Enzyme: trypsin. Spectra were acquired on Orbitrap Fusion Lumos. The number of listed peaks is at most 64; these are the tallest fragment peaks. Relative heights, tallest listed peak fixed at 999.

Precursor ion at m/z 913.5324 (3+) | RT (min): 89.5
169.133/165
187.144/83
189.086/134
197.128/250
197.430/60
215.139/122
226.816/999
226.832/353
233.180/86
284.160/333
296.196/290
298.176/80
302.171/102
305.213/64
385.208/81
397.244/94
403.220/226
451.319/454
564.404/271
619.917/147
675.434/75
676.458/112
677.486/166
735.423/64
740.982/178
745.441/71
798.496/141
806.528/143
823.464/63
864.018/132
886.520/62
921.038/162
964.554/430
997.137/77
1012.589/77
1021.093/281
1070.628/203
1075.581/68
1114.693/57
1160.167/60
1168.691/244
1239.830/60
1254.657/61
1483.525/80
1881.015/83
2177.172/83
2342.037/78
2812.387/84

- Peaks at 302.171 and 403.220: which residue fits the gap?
  The gap amounts to 101.049; the matching residue is threonine (T) at residue mass 101.048.

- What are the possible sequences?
  STLTPVVISNMDEIK(+304.21)ELIK(+304.21) (confidence 0.99)

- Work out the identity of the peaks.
  - int(PV-CO), 169.133
- int(TL-CO), 187.144
- b2, 189.086
- int(PV), 197.128
- int(TL), 215.139
- b3-H2O, 284.160
- int(PVV), 296.196
- int(TPV), 298.176
- b3, 302.171
- tag ion, 305.213
- b4-H2O, 385.208
- int(TPVV), 397.244
- b4, 403.220
- y1, 451.319
- y2, 564.404
- y5²⁺, 619.917
- int(EIK(+304.21)), 675.434
- y6²⁺, 676.458
- y3, 677.486
- y7²⁺, 740.982
- y8²⁺, 798.496
- y4, 806.528
- y9²⁺, 864.018
- y10²⁺, 921.038
- y11²⁺, 964.554
- y12-NH3²⁺, 1012.589
- y12²⁺, 1021.093
- y13²⁺, 1070.628
- y15-NH3²⁺, 1160.167
- y15²⁺, 1168.691

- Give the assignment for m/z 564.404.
  m/z 564.404 is y2: the last 2 residues (IK), charge 1+.

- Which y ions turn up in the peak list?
  y1, y2, y3, y4, y5, y6, y7, y8, y9, y10, y11, y12, y13 and y15.